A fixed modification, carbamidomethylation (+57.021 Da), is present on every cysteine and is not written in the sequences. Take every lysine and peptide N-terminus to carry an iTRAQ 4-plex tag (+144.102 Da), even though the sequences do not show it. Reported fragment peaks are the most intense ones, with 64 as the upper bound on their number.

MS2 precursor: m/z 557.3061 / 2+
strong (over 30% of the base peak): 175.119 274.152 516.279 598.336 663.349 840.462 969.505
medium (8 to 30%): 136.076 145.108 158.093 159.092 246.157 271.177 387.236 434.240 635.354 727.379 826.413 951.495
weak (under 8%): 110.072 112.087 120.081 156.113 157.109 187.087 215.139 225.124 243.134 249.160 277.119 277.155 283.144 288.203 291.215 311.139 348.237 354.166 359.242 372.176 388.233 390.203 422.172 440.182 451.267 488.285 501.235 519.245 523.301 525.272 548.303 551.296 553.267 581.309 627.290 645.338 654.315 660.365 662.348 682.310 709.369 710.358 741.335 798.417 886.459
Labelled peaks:
immonium R-17: 112.087
immonium F: 120.081
immonium Y: 136.076
intact tag: 145.108
y(1)-18: 157.109
y(1)-17: 158.093
y(1): 175.119
int LE-28: 215.139
int LE-18: 225.124
int LE: 243.134
a(1): 246.157
int YL-28: 249.160
y(2)-17: 271.177
b(1): 274.152
int EF: 277.119
int YL: 277.155
int FY-28: 283.144
y(2): 288.203
int FY: 311.139
a(2): 359.242
b(2): 387.236
int LEF: 390.203
int EFY-18: 422.172
y(3)-17: 434.240
int EFY: 440.182
y(3): 451.267
a(3): 488.285
b(3): 516.279
precursor-18^2+: 548.303
int LEFY: 553.267
y(4)-17: 581.309
y(4): 598.336
a(4): 635.354
b(4)-18: 645.338
b(4): 663.349
y(5)-18: 709.369
y(5)-17: 710.358
y(5): 727.379
a(5): 798.417
b(5): 826.413
y(6): 840.462
Suggested sequence: ELEFYLR (high, 99%)
Elemental formula: C50[13C]3H80N11[15N]O14 | Cleavages seen: 6 of 6 | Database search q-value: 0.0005 | Protein: Small ribosomal subunit protein eS8 (Rps8, P62242) | Location: 194-200 | Residues whose order the peaks leave open: none

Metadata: The sample material stems from Mus musculus. Sample details: material: sperm; itraq mix: Cmtm4 knockout and wild type. Protease used: trypsin. Instrument of acquisition: Q Exactive.